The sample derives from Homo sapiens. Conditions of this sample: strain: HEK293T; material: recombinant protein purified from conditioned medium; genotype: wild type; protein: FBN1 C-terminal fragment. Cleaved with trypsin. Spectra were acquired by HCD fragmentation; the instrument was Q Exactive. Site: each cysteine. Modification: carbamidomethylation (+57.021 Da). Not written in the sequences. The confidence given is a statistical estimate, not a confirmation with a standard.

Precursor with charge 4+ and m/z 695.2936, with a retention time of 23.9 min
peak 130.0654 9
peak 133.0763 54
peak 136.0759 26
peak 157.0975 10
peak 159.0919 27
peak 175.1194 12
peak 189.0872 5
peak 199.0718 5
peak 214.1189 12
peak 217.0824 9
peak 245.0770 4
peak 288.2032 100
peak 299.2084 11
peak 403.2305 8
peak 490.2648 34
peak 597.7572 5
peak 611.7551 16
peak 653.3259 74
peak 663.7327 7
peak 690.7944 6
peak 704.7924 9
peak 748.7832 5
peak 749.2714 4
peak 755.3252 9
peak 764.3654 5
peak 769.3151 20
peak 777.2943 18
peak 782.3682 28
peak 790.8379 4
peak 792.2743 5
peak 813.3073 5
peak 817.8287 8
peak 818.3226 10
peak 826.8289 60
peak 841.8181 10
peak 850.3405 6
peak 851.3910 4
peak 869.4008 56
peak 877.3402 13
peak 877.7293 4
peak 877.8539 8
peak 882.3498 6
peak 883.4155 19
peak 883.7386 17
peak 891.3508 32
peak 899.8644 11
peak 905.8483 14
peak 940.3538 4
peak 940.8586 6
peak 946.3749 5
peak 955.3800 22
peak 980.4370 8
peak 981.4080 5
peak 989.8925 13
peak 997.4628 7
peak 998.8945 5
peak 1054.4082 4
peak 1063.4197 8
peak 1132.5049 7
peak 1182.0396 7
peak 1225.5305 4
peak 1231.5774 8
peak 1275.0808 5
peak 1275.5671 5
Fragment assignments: 136.08 -> imm(Y); 157.10 -> b2; 159.09 -> imm(W); 175.12 -> y1; 189.09 -> int(SE-CO); 199.07 -> int(SE-H2O); 214.12 -> b3; 217.08 -> int(SE); 245.08 -> int(ED); 288.20 -> y2; 403.23 -> y3; 490.26 -> y4; 653.33 -> y5; 690.79 -> precursor-H2O 4+; 764.37 -> y6-H2O; 782.37 -> y6; 851.39 -> y7-H2O; 869.40 -> y7; 905.85 -> y14 2+; 940.35 -> y15-H2O 2+; 940.86 -> y15-H2O 2+ 13C; 980.44 -> y8-NH3; 997.46 -> y8
Candidate sequences:
1) VGGLGAQGPSGSSEWEDEQSEYSDIR and a calcium ion in place of two protons (+37.947 Da), position not fixed by the fragments | 40%